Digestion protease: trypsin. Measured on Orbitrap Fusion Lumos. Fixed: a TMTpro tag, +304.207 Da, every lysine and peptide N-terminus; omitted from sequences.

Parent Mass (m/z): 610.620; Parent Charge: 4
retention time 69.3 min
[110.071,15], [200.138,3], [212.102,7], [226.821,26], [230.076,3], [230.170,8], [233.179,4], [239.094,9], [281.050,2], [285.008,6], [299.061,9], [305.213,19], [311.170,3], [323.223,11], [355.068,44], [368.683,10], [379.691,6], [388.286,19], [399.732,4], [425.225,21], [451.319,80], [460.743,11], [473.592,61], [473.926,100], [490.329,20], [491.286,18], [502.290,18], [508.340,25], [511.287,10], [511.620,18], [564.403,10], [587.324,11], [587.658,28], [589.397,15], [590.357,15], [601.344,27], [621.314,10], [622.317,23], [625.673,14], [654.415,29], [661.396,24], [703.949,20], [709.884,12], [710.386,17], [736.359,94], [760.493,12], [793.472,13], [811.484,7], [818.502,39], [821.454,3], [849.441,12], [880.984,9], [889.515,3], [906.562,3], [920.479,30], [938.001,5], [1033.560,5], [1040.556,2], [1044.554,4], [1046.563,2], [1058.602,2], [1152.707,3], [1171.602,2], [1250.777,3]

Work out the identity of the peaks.
305.213: cleaved tag
311.170: int. PNV
451.319: y1
490.329: y2-H2O
508.340: y2
589.397: y3-H2O
622.317: b3
654.415: y7++
703.949: y8++
736.359: b4
760.493: y9++
811.484: b10++
818.502: y5
821.454: a5
849.441: b5
920.479: b6
1033.560: b7

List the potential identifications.
EGMNIAIVGKPNVGK
Conf.: 99%

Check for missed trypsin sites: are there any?
No, none.